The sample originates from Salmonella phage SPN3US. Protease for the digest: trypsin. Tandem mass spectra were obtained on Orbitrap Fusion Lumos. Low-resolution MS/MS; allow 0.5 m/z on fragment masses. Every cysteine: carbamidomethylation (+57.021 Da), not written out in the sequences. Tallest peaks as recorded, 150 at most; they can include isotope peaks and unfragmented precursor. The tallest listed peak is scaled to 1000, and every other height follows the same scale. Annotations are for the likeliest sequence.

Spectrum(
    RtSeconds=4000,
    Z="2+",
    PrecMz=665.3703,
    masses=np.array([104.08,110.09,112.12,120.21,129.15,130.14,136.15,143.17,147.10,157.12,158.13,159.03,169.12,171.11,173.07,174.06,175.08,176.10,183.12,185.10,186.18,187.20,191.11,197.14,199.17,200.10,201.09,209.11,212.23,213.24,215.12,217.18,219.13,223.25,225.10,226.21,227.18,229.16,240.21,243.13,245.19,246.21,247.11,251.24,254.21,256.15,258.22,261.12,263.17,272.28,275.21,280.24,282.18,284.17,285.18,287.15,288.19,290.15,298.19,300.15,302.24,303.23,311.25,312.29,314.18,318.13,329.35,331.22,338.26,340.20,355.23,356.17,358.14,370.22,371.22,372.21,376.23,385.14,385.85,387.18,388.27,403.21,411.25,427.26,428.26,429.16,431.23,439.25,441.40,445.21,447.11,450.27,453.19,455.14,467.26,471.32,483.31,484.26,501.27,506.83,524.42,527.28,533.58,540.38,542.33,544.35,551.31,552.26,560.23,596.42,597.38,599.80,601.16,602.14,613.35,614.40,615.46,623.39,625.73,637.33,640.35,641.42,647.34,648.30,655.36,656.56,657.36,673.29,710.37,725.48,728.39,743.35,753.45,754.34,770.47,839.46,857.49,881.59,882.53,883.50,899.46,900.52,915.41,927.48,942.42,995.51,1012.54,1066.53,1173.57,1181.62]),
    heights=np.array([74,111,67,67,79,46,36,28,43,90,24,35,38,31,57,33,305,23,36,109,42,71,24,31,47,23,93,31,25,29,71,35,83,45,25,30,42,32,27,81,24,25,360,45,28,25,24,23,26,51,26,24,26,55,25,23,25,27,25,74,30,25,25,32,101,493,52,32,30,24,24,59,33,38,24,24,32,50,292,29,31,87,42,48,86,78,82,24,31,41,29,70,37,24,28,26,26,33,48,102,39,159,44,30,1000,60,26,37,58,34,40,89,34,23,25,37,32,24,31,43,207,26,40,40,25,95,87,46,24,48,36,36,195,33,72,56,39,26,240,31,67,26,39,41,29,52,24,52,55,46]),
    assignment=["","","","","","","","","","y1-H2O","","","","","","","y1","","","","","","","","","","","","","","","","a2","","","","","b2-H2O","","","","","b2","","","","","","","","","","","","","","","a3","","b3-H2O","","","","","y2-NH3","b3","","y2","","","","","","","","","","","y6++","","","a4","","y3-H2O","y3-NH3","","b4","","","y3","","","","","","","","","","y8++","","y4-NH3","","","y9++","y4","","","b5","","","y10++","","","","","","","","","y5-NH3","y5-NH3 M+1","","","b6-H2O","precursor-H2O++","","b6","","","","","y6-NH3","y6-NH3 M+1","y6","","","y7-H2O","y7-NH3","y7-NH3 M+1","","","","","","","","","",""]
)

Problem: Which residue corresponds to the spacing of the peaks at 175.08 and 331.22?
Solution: The residue matching the gap of 156.14 is arginine (R), residue mass 156.10.

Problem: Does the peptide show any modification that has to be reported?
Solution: Negative.

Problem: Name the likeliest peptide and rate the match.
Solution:
1. MDALELLVNRR 99%